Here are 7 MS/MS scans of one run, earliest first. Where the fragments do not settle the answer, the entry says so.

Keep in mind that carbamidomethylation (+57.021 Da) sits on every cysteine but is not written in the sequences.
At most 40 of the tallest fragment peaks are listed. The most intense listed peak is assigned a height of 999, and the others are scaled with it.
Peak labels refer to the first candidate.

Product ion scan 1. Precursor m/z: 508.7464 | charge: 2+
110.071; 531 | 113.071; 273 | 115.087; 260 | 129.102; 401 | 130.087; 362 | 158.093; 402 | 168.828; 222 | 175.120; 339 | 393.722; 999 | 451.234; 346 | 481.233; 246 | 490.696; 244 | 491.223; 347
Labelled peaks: none
Candidates, best first: not identified

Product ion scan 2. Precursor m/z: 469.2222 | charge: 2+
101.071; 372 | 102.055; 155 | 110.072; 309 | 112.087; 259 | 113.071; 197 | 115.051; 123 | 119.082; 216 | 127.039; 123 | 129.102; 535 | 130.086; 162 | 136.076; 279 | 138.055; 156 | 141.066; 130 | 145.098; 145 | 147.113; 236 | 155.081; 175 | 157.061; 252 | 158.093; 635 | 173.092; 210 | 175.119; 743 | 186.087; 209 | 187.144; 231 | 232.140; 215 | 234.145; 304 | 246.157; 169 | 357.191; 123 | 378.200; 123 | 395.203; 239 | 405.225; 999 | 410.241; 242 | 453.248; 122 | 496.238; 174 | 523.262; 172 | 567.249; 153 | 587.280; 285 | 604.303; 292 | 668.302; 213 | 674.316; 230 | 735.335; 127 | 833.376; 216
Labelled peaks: 147.113 -> y1 +K; 496.238 -> y4 +GYE; 186.087 -> b2 +NA; 129.102 -> y1-H2O; 130.086 -> y1-NH3; 735.335 -> y6-NH3; 158.093 -> a2; 101.071 -> imm(Q); 102.055 -> imm(E); 136.076 -> imm(Y)
Candidates, best first:
- NAQQGYEK	65%

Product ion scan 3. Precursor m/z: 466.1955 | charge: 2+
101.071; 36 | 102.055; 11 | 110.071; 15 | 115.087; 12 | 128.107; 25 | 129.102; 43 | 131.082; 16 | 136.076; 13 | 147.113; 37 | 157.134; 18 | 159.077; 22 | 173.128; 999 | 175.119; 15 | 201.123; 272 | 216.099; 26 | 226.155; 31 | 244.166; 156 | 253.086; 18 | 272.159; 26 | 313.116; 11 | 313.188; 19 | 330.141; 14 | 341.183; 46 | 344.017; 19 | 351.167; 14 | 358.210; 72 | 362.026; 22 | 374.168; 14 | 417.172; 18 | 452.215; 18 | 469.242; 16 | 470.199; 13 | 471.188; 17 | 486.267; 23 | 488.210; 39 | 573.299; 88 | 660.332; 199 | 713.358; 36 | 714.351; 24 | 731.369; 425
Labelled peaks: none
Candidates, best first: unknown
A peptide near this m/z would explain some peaks: SLASSQNPK, charge 2, m/z 466.25; its peaks: 147.113 -> y1; 201.123 -> b2; 244.166 -> y2; 272.159 -> b3; 358.210 -> y3; 486.267 -> y4; 573.299 -> y5; 660.332 -> y6; 731.369 -> y7

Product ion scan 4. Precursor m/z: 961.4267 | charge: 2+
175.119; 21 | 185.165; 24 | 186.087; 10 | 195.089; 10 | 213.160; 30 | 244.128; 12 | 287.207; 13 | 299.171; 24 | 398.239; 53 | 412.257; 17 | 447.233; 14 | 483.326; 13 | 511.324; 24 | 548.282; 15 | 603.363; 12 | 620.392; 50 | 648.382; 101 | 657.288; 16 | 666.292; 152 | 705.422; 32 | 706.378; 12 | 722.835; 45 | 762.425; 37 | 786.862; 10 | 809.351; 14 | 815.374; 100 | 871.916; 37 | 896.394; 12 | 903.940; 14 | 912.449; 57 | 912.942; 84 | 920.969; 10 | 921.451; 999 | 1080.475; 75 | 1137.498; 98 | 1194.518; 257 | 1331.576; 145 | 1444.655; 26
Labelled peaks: none
Candidates, best first: unassigned

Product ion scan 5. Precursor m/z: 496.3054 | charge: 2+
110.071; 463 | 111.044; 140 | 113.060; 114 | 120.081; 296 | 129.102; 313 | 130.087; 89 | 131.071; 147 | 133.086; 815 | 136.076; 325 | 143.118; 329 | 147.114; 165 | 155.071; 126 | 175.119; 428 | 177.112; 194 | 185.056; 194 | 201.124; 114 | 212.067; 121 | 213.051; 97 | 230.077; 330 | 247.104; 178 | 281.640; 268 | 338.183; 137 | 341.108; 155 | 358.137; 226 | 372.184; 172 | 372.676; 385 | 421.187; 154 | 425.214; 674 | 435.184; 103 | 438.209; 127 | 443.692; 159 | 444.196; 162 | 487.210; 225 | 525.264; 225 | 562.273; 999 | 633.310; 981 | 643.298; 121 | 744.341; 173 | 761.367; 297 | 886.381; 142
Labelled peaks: none
Candidates, best first: no confident match

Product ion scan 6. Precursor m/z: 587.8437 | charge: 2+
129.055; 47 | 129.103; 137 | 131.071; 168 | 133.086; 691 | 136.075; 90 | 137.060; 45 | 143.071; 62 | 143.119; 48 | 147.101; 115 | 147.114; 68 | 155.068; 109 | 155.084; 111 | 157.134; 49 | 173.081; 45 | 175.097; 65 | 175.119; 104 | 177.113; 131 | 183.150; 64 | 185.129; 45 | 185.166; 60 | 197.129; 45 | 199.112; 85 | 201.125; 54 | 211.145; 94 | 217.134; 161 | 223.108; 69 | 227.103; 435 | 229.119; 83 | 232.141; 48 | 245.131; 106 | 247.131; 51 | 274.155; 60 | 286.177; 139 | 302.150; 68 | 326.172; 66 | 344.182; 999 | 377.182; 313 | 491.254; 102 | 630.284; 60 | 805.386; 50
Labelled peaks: none
Candidates, best first: unassigned

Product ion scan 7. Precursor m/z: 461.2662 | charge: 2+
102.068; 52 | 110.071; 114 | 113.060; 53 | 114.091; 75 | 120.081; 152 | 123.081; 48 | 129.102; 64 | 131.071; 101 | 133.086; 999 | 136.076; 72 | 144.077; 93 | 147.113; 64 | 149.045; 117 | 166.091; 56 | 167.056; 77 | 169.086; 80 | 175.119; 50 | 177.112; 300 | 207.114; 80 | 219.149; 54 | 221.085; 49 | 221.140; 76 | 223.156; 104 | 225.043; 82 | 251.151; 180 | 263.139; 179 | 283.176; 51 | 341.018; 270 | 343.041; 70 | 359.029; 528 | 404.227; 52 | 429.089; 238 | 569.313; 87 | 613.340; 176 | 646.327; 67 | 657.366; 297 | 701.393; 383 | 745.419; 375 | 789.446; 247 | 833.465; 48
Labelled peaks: 175.119 -> y1 +R; 404.227 -> y4 +AAS; 120.081 -> imm(F)
Candidates, best first:
- LRFTAASR	35%

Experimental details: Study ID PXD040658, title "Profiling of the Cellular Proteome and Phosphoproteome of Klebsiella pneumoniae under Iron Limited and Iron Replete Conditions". Sample organism: Escherichia coli. Conditions of this sample: strain: ATCC 700721; material: cells; treatment: iron replete (10 µM FeSO4); medium: M9 minimal medium; extract: phosphopeptide enrichment (TiO2). Digestion: trypsin. Mass spectrometer: Orbitrap Exploris 240. Fragmentation method: HCD.